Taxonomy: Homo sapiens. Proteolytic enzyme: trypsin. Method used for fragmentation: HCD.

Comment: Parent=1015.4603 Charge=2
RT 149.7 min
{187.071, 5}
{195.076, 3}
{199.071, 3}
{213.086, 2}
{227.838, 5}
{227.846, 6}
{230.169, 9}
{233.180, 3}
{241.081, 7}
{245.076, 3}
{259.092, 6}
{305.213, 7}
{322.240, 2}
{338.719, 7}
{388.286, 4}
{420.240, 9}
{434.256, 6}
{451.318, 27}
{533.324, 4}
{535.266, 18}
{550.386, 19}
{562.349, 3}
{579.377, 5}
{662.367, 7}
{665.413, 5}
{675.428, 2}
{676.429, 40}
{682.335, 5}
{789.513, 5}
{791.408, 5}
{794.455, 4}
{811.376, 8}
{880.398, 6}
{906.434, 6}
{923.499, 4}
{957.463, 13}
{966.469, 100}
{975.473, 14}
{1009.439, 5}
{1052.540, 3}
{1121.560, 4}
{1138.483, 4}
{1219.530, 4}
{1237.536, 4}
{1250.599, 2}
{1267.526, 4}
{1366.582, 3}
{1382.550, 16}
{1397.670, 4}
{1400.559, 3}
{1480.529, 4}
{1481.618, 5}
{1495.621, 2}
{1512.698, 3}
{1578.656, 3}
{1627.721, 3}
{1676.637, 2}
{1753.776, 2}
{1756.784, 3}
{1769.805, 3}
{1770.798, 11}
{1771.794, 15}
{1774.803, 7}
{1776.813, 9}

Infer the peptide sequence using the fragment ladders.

Since the precursor at m/z 1015.4603 has charge 2+, its neutral mass is 2028.906 Da.

Beginning at water plus a proton (19.018), read the y ions from the C-terminus:
y1 451.318: +432.300 = K(+304.21)
y2 550.386: +99.068 = V
y3 665.413: +115.027 = D
y4 794.455: +129.042 = E
y5 923.499: +129.044 = E
y6 1052.540: +129.041 = E
y7 1219.530: +166.990 = S(+79.97)
Mass difference, last y ion to MH+: 810.38 = an unread stretch

Reading the b ions from the N-terminus, with a proton (1.007) as the start:
b1 420.240: +419.233 = D with the terminal +304.21
b2 535.266: +115.026 = D
b3 682.335: +147.069 = F
b4 811.376: +129.041 = E
b? 1480.529: +669.153 = an unread stretch
From the last b ion to the whole peptide (MH+ - H2O): 531.37 = a mass that would fit K(+304.21) + V

(tmtpro)-DDFES(ph)EEEDVK(tmtpro) is the matched peptide, and its calculated mass is 2028.906 Da.

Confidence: 0.99
Assignments: 451.318 [y1], 550.386 [y2], 665.413 [y3], 794.455 [y4], 923.499 [y5], 1052.540 [y6], 1219.530 [y7], 420.240 [b1], 535.266 [b2], 682.335 [b3], 811.376 [b4], 1480.529 [b9], 1121.560 [y7-H3PO4], 1250.599 [y8-H3PO4], 1397.670 [y9-H3PO4], 1512.698 [y10-H3PO4], 880.398 [b5-H3PO4], 1009.439 [b6-H3PO4], 1138.483 [b7-H3PO4], 1267.526 [b8-H3PO4], 1382.550 [b9-H3PO4], 1481.618 [b10-H3PO4], 966.469 [parent-H3PO4++], 241.081 [internal-EE-H2O], 245.076 [internal-ED], 259.092 [internal-EE], 305.213 [intact tag]